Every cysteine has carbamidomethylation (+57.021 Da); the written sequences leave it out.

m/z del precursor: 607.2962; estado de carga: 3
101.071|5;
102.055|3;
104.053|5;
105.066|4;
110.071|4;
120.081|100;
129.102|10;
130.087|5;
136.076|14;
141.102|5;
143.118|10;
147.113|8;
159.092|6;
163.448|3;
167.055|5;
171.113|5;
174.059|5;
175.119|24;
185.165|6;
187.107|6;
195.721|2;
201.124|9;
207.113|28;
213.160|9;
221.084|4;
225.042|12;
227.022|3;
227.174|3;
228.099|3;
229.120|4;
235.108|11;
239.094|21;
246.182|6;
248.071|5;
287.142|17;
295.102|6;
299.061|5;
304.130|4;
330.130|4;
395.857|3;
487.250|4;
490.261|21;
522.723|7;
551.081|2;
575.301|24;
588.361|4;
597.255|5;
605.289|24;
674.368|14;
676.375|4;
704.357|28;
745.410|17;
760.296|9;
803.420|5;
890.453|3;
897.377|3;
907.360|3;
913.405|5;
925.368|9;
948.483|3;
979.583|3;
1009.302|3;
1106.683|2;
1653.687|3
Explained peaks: 175.119 = y1, 490.261 = y4, 605.289 = y5, 704.357 = y6, 803.420 = y7, 890.453 = y8, 174.059 = b1, 287.142 = b2, 913.405 = b8-NH3, 101.071 = Q immonium, 102.055 = E immonium, 104.053 = M immonium
Candidate sequences:
- (ac)-MLVEEQTGSVVDTVDR, probability 99%
Chemical formula: C75H126N20O30S
Monoisotopic mass: 1818.8669 Da
Precursor mass error: -0.1 ppm
Protein: Flagellar attachment zone protein 1 conserved domain-containing protein (Tb03.27F10.360, Q57WY4)
Residues: 1-16
Taxon: Trypanosoma brucei
Precursor neutral mass: 1818.867 Da
Residues the ladder does not order: V3-G8, T13-D15

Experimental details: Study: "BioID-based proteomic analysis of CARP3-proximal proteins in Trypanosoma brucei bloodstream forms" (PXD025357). The biological source of the sample is Trypanosoma brucei. Sample conditions: material: cells; time: bloodstream form. Proteolysis: trypsin. Instrument: Q Exactive. Note that fragments of known charge are reported as if singly charged.